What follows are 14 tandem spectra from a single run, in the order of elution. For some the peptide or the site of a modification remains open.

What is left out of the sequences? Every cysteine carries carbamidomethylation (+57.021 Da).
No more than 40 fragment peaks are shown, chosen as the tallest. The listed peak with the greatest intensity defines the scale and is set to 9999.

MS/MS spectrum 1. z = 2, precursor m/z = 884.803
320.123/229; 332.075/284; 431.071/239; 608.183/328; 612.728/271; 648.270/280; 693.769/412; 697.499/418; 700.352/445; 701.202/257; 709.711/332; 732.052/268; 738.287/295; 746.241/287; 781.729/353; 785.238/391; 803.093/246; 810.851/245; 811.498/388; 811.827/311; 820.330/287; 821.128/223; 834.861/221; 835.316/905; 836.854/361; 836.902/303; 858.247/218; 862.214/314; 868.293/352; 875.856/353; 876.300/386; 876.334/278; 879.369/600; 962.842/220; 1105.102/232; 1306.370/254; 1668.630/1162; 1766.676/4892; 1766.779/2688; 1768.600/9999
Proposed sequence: YGGSHY[Phospho]S[Phospho]SSGYSNSR [0.10]; else YGGSHY[Phospho]SSS[Phospho]GYSNSR [0.10]; else YGGSHY[Phospho]SS[Phospho]SGYSNSR [0.10]; else YGGSHY[Phospho]SSSGY[Phospho]SNSR [0.05]
Measured neutral mass: 1767.591 Da
Labelled peaks for the leading candidate: y12²⁺ at 746.241, precursor-NH3²⁺ at 876.300, b11 at 1306.370, precursor at 1768.600

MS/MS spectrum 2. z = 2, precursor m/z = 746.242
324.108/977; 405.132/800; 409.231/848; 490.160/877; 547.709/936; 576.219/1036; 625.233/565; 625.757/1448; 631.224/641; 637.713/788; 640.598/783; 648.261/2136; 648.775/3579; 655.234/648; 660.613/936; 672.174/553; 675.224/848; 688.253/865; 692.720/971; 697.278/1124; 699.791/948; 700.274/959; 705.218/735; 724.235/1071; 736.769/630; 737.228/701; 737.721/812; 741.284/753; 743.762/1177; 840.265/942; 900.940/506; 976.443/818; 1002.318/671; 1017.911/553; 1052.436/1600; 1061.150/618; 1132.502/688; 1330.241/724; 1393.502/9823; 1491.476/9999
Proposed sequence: DQDMY[Phospho]SDKS[Phospho]DK [0.30]; else DQDMYS[Phospho]DKS[Phospho]DK [0.20]; else DQDMY[Phospho]S[Phospho]DKSDK [0.10]
Measured neutral mass: 1490.469 Da
Labelled peaks for the leading candidate: b4 at 490.160, y5-NH3 at 655.234, precursor-H2O²⁺ at 737.228, precursor-NH3²⁺ at 737.721, y6-H2O at 741.284, y7 at 1002.318, precursor at 1491.476

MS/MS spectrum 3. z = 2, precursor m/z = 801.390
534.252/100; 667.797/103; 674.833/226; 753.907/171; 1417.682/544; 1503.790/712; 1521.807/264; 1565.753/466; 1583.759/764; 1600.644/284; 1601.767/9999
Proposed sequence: SPAPGAPTRS[Phospho]PSTPAK [0.30]; else SPAPGAPTRSPST[Phospho]PAK [0.15]; else SPAPGAPTRSPS[Phospho]TPAK [0.05]
Measured neutral mass: 1600.765 Da
Labelled peaks for the leading candidate: y14 at 1417.682, precursor at 1601.767

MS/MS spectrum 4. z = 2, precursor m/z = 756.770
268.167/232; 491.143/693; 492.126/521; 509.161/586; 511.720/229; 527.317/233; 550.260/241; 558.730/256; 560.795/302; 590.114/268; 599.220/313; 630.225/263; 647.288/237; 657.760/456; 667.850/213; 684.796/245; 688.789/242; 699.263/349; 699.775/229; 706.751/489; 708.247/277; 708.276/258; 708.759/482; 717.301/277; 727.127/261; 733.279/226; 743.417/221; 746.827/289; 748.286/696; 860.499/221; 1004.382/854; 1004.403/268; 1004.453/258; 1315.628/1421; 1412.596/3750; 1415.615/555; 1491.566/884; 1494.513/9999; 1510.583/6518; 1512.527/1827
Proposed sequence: QHY[Phospho]PY[Phospho]GGPYDR [0.55]; else QHY[Phospho]PYGGPY[Phospho]DR [0.05]
Measured neutral mass: 1511.525 Da
Labelled peaks for the leading candidate: b3-H2O at 491.143, b3-NH3 at 492.126, b3 at 509.161, y4 at 550.260, y6-NH3 at 647.288, y8 at 1004.382, precursor at 1512.527

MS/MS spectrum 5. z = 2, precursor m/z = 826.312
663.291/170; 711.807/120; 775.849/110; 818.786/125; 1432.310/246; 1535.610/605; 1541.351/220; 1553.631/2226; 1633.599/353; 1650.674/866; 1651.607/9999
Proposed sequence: DNS[Phospho]SFDKDDNQMR [0.30]; else DNSS[Phospho]FDKDDNQMR [0.30]
Measured neutral mass: 1650.609 Da
Labelled peaks for the leading candidate: y5 at 663.291, precursor at 1651.607

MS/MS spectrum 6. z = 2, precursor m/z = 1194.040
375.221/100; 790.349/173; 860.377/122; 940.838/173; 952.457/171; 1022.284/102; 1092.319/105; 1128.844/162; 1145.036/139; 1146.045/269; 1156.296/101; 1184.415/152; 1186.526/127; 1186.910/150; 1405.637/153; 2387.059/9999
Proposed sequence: NEKPTQSVSS[Phospho]PEATSGSTGSVEK [0.35]; else NEKPTQSVS[Phospho]SPEATSGSTGSVEK [0.15]
Measured neutral mass: 2386.065 Da
Labelled peaks for the leading candidate: y3 at 375.221, y10 at 952.457, precursor-H3PO4²⁺ at 1145.036, y15-H3PO4 at 1405.637, precursor at 2387.059

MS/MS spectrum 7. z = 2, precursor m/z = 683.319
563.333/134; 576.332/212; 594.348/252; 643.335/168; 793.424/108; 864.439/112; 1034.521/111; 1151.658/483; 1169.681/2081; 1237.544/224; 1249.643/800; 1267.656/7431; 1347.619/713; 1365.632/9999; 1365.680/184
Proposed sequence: RLSS[Phospho]LRAS[Phospho]TSK [0.10]; else RLSS[Phospho]LRAST[Phospho]SK [0.10]; else RLS[Phospho]SLRAS[Phospho]TSK [0.10]; else RLS[Phospho]SLRAST[Phospho]SK [0.10]
Measured neutral mass: 1364.623 Da
Labelled peaks for the leading candidate: b7 at 864.439, b9-H3PO4 at 1034.521, precursor at 1365.632

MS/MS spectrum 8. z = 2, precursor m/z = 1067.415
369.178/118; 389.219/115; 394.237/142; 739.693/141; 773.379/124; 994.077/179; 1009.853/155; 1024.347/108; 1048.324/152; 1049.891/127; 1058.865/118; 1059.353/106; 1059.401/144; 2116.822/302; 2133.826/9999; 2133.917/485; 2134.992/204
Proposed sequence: IGGDAGTSLNS[Phospho]NDY[Phospho]GYGGQK [0.10]; else IGGDAGTS[Phospho]LNSNDY[Phospho]GYGGQK [0.10]; else IGGDAGTSLNS[Phospho]NDYGY[Phospho]GGQK [0.05]; else IGGDAGTS[Phospho]LNS[Phospho]NDYGYGGQK [0.05]
Measured neutral mass: 2132.815 Da
Labelled peaks for the leading candidate: y4 at 389.219, precursor at 2133.826

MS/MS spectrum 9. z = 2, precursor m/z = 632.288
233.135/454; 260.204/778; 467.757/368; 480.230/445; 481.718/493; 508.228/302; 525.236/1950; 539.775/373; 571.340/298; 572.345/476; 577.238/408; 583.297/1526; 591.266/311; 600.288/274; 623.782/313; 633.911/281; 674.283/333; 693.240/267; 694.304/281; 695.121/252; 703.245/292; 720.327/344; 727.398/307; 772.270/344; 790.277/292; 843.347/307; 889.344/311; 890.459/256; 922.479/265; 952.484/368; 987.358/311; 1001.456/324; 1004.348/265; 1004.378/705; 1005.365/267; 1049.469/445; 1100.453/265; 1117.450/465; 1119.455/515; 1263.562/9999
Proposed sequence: DVSHSS[Phospho]PVDLK [0.60]; else DVSHS[Phospho]SPVDLK [0.40]
Protein match: Ligand-dependent corepressor (LCOR, Q96JN0)
Measured neutral mass: 1262.561 Da
Labelled peaks for the leading candidate: y8²⁺ at 481.718, y9²⁺ at 525.236, y5 at 571.340, precursor-H3PO4²⁺ at 583.297, precursor-NH3²⁺ at 623.782, y6-H2O at 720.327, y7-H3PO4 at 727.398, b7-H2O at 772.270, b7 at 790.277, b8 at 889.344, b9 at 1004.378, y9 at 1049.469, b10 at 1117.450, precursor at 1263.562

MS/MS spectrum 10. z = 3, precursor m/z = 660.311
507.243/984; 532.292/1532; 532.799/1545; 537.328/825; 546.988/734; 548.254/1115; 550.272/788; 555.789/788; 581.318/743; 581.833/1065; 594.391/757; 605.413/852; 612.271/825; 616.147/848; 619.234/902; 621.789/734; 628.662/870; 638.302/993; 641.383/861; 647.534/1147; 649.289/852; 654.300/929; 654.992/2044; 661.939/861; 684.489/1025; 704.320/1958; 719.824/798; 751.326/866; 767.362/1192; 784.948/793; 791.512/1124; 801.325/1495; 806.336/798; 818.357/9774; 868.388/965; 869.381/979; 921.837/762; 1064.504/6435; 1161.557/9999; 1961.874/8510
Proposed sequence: KDTETENPPVENTLS[Phospho]PK [0.75]; else KDTETENPPVENT[Phospho]LSPK [0.15]
Protein match: Trimethylguanosine synthase (TGS1, Q96RS0)
Measured neutral mass: 1977.911 Da
Labelled peaks for the leading candidate: y10-H3PO4²⁺ at 532.292, y10-H3PO4²⁺ 13C at 532.799, b11-NH3²⁺ at 612.271, y11²⁺ at 638.302, precursor-H2O³⁺ at 654.300, b6 at 704.320, b13-NH3²⁺ at 719.824, b7-NH3 at 801.325, b7 at 818.357, y7 at 868.388, y9 at 1064.504, y10 at 1161.557

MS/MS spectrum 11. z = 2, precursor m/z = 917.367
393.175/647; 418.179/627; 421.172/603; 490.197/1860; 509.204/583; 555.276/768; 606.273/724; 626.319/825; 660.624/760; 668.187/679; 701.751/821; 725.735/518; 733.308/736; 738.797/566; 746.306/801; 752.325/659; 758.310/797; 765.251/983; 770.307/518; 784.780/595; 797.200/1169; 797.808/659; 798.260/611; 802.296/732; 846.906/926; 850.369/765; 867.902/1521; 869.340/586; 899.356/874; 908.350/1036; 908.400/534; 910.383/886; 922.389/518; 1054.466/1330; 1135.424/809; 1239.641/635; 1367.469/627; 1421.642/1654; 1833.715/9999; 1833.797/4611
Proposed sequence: GFDTSSSSS[Phospho]NSAASSSFK [0.20]; else GFDTSSSSSNS[Phospho]AASSSFK [0.20]; else GFDTSSSS[Phospho]SNSAASSSFK [0.10]
Measured neutral mass: 1832.719 Da
Labelled peaks for the leading candidate: a4 at 393.175, b4 at 421.172, b5-H2O at 490.197, y5 at 555.276, y6 at 626.319, precursor-H2O²⁺ at 908.350, y11-H3PO4 at 1054.466, y11-NH3 at 1135.424, precursor at 1833.715

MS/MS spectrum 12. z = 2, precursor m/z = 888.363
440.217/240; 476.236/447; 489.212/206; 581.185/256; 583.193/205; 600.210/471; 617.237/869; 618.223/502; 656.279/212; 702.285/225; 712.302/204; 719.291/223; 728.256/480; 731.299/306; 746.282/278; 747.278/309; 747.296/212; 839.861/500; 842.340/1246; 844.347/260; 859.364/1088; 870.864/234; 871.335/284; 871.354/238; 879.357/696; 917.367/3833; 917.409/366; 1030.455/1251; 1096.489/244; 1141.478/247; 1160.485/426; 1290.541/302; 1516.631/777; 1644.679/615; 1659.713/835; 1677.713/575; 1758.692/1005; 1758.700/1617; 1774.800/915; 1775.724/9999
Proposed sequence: MQNNEELPTY[Phospho]EEAK [0.90]
PTMs: phosphorylation on Y10
Chemical formula: C71H111N18O31PS
Bond coverage: 6 of 13
Protein match: Angiomotin (AMOT, Q4VCS5)
Measured neutral mass: 1774.711 Da
Labelled peaks: y4 at 476.236, b5-NH3 at 600.210, b5 at 617.237, b6 at 746.282, b7-NH3 at 842.340, b7 at 859.364, precursor-H2O²⁺ at 879.357, y7 at 917.367, y8 at 1030.455, y9-H2O at 1141.478, y12 at 1516.631, y13 at 1644.679, precursor at 1775.724

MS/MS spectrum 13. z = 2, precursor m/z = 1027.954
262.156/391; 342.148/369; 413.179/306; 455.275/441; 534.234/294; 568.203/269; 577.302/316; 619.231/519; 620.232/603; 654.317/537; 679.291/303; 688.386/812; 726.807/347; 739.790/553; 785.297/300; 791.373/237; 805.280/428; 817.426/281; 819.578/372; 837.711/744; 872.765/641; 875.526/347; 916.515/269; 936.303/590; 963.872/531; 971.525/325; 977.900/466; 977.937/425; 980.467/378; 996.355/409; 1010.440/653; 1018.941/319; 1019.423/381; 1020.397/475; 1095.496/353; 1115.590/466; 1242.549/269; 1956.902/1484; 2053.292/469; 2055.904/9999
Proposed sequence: NGTSGSDS[Phospho]PGQAVEAEEIVK [0.90]
PTMs: phosphorylation on S8
Chemical formula: C80H132N23O38P
Bond coverage: 4 of 19
Protein match: CTD small phosphatase-like protein 2 (CTDSPL2, Q05D32)
Measured neutral mass: 2053.893 Da
Labelled peaks: b7 at 619.231, y6 at 688.386, b9-H3PO4 at 785.297, y7 at 817.426, precursor-H2O²⁺ at 1018.941, y10 at 1115.590

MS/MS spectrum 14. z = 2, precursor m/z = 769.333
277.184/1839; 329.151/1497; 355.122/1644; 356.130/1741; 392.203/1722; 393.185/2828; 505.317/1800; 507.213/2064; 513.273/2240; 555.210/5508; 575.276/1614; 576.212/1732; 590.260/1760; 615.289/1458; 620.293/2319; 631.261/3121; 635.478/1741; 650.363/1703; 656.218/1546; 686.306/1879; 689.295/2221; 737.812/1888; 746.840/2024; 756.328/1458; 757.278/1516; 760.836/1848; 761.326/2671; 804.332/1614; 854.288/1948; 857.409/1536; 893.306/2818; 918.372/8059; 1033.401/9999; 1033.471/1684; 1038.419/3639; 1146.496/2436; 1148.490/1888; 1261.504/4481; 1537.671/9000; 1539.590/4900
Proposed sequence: LYDLDNDGY[Phospho]ITR [0.98]
PTMs: phosphorylation on Y9
Chemical formula: C64H97N16O26P
Bond coverage: 6 of 11
Protein match: Neuronal calcium sensor 1 (NCS1, P62166)
Measured neutral mass: 1536.651 Da
Labelled peaks: internal-YDLD at 507.213, b5 at 620.293, y10²⁺ at 631.261, y5 at 689.295, y6 at 804.332, y7 at 918.372, y8 at 1033.401, y9 at 1146.496, y10 at 1261.504

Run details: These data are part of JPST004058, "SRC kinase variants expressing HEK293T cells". The biological source of the sample is Homo sapiens. Sample details: strain: HEK293T; material: cell lysate; extract: TiO2 phosphopeptide enrichment. The protease here was trypsin.